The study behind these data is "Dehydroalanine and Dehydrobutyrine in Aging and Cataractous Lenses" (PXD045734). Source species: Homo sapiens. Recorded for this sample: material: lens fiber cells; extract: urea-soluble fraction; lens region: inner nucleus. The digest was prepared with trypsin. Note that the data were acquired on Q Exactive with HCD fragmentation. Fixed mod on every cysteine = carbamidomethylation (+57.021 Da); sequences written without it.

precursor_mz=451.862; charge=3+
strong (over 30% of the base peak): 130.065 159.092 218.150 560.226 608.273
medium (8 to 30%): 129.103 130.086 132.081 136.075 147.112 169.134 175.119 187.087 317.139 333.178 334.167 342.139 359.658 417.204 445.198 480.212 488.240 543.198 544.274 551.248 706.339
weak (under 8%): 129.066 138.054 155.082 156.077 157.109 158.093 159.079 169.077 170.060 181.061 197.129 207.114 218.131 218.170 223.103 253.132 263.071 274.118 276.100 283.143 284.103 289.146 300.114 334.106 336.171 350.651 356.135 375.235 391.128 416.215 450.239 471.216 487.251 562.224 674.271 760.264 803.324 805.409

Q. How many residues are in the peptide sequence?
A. 11 amino acid residues.

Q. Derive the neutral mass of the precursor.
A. Taking the proton mass 1.00728 off the m/z and then multiplying by 3 gives 1352.564 Da.

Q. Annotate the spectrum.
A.
147.112	y1+ +K
218.150	y2+ +A
333.178	y3+ +D
480.212	y4+ +M(ox)
551.248	y5+ +A
608.273	y6+ +G
317.139	b2+ +RC
445.198	b3+ +Q
223.103	b3++
560.226	b4+ +D
803.324	b6+ +WG
129.103	y1-H2O+
130.086	y1-NH3+
416.215	y4-CH4SO+
487.251	y5-CH4SO+
544.274	y6-CH4SO+
300.114	b2-NH3+
543.198	b4-NH3+
289.146	a2+
417.204	a3+
129.066	internal-GA
263.071	internal-M(ox)D
276.100	internal-GAM(ox)
334.106	internal-AM(ox)D
391.128	internal-GAM(ox)D
159.092	immonium W

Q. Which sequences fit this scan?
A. RCQDWGAM(ox)DAK 99%

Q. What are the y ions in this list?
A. y1, y2, y3, y4, y5 and y6.

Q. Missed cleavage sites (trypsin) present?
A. 1, on the C-terminal side of R1.